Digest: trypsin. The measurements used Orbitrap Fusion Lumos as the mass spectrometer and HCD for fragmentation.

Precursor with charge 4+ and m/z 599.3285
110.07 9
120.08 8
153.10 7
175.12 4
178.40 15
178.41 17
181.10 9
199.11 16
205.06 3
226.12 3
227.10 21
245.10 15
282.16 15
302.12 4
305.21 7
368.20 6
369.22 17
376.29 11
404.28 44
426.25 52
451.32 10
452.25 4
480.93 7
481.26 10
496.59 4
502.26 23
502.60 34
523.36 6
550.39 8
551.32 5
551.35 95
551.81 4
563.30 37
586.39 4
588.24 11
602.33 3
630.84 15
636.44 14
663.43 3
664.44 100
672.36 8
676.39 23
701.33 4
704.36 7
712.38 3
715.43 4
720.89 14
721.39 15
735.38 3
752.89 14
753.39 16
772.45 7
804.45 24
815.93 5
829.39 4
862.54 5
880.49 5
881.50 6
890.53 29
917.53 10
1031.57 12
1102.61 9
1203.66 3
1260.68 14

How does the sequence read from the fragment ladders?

Precursor at m/z 599.3285 and 4+, hence neutral mass 2393.285 Da.

y series, C-terminal residue first, counted from water plus a proton (19.018):
y1 175.12: +156.10 = R
y3 369.22: +194.10 = a gap that could be G + H, or P + P
y4 426.25: +57.03 = G
y5 563.30: +137.05 = H
y6 676.39: +113.09 = L/I
y7 804.45: +128.06 = Q
y8 917.53: +113.08 = L/I
y9 1031.57: +114.04 = N
y10 1102.61: +71.04 = A
y11 1203.66: +101.05 = T
y12 1260.68: +57.02 = G
MH+ exceeds the last y ion by 1133.61, corresponding to residues left unassigned

From the N-terminus, the b series, with one proton (1.007) as its origin:
b1 404.28: +403.27 = V with the terminal +304.21
b2 551.35: +147.07 = F
b3 664.44: +113.09 = L/I
b5 890.53: +226.09 = a gap that could be E + P

b 890.53 plus y 1260.68 differs from the neutral mass plus two protons by 244.09 = a gap that could be D + E, or M(+15.99) + P

Combined: [TMTpro]-VFL{226.09}{244.09}GTANLQLHG{194.10}R. These steps give only the mass of each gap. Leu and Ile weigh the same, so both are written L.

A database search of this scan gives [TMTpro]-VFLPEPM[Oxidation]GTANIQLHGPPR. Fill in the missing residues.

- PE: calculated 226.095, observed 226.09
- PM[Oxidation]: calculated 244.088, observed 244.09
- PP: calculated 194.106, observed 194.10
Whole peptide: calculated 2393.285 Da, measured 2393.285.

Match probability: 0.98
Peak annotations: 175.12 -> y1 +R | 369.22 -> y3 +PP | 426.25 -> y4 +G | 563.30 -> y5 +H | 282.16 -> y5++ | 676.39 -> y6 +L | 804.45 -> y7 +Q | 917.53 -> y8 +I | 1031.57 -> y9 +N | 1102.61 -> y10 +A | 551.81 -> y10++ | 1203.66 -> y11 +T | 602.33 -> y11++ | 1260.68 -> y12 +G | 630.84 -> y12++ | 704.36 -> y13++ +M[Oxidation] | 752.89 -> y14++ +P | 502.26 -> y14+++ | 404.28 -> b1 +[TMTpro]-V | 551.35 -> b2 +F | 664.44 -> b3 +L | 890.53 -> b5 +PE | 672.36 -> y13-CH4SO++ | 720.89 -> y14-CH4SO++ | 376.29 -> a1 | 523.36 -> a2 | 636.44 -> a3 | 862.54 -> a5 | 199.11 -> internal-PE-CO | 205.06 -> internal-M[Oxidation]G | 227.10 -> internal-PE | 245.10 -> internal-PM[Oxidation] | 302.12 -> internal-PM[Oxidation]G | 588.24 -> internal-PM[Oxidation]GTAN | 110.07 -> immonium H | 120.08 -> immonium F | 305.21 -> tag ion | 502.60 -> y14+++ isotope | 721.39 -> y14-CH4SO++ isotope | 753.39 -> y14++ isotope